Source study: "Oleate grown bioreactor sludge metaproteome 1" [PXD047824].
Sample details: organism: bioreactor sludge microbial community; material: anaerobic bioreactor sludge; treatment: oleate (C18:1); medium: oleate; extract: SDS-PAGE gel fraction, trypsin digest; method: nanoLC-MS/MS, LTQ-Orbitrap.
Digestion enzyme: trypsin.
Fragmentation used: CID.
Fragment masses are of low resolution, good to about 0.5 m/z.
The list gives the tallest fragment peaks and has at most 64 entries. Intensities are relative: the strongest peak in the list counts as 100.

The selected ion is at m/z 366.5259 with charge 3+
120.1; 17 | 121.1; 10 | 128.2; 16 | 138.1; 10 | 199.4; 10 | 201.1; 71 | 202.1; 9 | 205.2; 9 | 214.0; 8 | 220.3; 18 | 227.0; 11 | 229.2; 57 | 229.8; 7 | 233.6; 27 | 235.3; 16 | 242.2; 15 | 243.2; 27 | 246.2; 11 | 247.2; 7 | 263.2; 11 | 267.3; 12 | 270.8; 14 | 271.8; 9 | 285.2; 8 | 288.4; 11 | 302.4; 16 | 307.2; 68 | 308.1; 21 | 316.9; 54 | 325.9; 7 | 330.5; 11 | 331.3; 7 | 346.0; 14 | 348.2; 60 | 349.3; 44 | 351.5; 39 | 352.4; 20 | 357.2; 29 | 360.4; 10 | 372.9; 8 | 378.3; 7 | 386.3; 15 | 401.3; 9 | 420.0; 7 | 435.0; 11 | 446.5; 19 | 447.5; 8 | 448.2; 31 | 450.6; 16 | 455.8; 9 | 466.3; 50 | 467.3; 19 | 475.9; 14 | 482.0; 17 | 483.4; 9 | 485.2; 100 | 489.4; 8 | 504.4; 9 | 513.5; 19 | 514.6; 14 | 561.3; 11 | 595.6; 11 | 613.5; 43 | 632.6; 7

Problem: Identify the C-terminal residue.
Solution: Lysine [K].

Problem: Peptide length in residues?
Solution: Peptide length = 9 residues.

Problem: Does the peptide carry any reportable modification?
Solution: No, none.

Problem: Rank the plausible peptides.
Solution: KQEVFDFGK
Certainty: 95%

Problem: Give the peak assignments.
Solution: imm F at 120.1 | a2 at 229.2 | b4²⁺ at 243.2 | y5²⁺ at 307.2 | b5²⁺ at 316.9 | y3 at 351.5 | b3 at 386.3 | y4 at 466.3 | y4 iso1 at 467.3 | b4 or y8²⁺ at 485.2 | y5 at 613.5 | b5 at 632.6

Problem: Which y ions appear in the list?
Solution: y3, y4 and y5.

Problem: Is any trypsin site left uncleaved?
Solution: The count is 1, after K1.

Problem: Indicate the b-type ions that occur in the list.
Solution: b3, b4 and b5.

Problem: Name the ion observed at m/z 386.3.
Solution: The ion b3 gives the peak at m/z 386.3; it corresponds to the first 3 residues (KQE), charge 1+.